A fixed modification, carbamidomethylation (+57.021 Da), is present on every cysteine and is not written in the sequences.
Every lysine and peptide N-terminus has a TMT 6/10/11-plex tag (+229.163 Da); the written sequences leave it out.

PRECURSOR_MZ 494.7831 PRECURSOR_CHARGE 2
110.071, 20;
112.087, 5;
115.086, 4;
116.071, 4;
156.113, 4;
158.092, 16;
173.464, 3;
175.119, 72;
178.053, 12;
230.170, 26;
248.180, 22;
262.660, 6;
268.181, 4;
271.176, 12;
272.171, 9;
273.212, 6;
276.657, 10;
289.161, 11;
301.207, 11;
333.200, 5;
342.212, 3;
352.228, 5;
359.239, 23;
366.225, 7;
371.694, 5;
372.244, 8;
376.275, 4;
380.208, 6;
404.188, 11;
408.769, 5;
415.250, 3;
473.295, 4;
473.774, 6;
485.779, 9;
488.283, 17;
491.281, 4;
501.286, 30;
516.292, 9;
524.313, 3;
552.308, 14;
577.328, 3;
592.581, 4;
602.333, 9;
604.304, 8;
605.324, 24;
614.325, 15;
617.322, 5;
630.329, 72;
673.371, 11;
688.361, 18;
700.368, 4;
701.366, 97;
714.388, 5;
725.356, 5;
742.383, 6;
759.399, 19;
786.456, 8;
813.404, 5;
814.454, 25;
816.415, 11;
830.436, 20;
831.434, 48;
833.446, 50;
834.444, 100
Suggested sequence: AAEEALR - confident
Modified residues: only the fixed ones | Calculated mass: 987.5552 Da | Matched intensity: 48% | Cleavages seen: 6 of 6 | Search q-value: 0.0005 | Protein: Thiamine thiazole synthase (CTHT_0017160, G0S2G6) | Location: 313-319 | Protein's organism: Chaetomium thermophilum | Measured neutral mass: 987.552 Da | Order not fixed by the main ion series: none
Explained peaks:
y1 +R 175.119
y3 +AL 359.239
y4 +E 488.283
y5 +E 617.322
y6 +A 688.361
b1 +A 301.207
b2 +A 372.244
b3 +E 501.286
b4 +E 630.329
b5 +A 701.366
b6 +L 814.454
y1-17 158.092
y2-17 271.176
y3-17 342.212
a1 273.212
a3 473.295
a4 602.333
a5 673.371
a6 786.456
parent-18^2 485.779
imm R-17 112.087
cleaved tag 230.170

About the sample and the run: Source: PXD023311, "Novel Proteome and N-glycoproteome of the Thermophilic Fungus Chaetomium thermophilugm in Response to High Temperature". Sample origin: Thermochaetoides thermophila. Proteins were cut into peptides with trypsin. Instrument: Q Exactive Plus (fragmentation by HCD).